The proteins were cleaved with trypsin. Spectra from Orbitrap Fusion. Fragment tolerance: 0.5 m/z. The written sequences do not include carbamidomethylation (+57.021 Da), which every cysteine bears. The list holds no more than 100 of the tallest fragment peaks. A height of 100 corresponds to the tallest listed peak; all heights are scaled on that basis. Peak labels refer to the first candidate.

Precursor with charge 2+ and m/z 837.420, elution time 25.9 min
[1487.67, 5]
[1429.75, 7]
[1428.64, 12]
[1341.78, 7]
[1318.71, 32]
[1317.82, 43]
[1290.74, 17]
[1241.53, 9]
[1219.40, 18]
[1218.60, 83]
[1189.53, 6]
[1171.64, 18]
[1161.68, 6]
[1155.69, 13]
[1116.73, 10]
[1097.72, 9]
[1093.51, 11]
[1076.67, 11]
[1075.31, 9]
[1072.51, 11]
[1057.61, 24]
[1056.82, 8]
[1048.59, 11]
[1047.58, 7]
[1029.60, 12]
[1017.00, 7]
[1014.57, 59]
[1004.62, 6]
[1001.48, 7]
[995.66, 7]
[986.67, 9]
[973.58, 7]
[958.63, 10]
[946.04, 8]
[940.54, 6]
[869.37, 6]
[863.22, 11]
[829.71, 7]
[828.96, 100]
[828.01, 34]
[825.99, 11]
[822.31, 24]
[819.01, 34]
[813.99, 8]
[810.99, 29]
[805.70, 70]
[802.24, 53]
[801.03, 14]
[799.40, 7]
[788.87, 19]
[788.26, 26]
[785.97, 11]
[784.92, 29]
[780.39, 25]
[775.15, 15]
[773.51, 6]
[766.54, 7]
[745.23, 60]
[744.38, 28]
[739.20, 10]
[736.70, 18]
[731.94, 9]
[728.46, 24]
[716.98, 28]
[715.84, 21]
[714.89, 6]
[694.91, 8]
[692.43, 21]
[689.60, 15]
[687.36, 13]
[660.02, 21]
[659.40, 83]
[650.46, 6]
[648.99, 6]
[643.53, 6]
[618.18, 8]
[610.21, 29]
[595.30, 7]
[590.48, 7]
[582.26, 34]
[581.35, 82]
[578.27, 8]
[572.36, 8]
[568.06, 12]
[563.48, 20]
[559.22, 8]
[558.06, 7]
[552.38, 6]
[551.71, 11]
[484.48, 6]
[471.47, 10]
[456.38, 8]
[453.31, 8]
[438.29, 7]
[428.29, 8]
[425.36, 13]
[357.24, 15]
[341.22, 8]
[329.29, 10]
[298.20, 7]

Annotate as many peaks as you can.
y4 = 484.48 | y5 +P = 581.35 | y6 +F = 728.46 | y10 = 1014.57 | y11 +M(+15.99) = 1161.68 | y12 +G = 1218.60 | y13 +V = 1317.82 | y13 2+ = 659.40 | y14 2+ +I = 715.84 | y15 +G = 1487.67 | y15 2+ = 744.38 | b4 = 357.24 | b5 +V = 456.38 | b12 = 1093.51 | b15 +PTH = 1428.64 | b15 2+ = 714.89 | y9-NH3 = 940.54 | y11-H2O 2+ = 572.36 | b5-H2O = 438.29 | a4 = 329.29 | a5 = 428.29 | precursor-H2O 2+ = 828.01 | y5 M+1 = 582.26 | y13 M+1 = 1318.71 | b15 M+1 = 1429.75

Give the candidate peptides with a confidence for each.
DAGIVGM(+15.99)GGATFPTHVK, very strong, 99%

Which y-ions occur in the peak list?
y4, y5, y6, y10, y11, y12, y13, y14 and y15.

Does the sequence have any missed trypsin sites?
Zero.

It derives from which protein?
Ion-translocating oxidoreductase complex subunit C (rnfC, A0AAC9QXY9), residues 135 to 151; the same sequence is also encoded elsewhere (other genes: 1).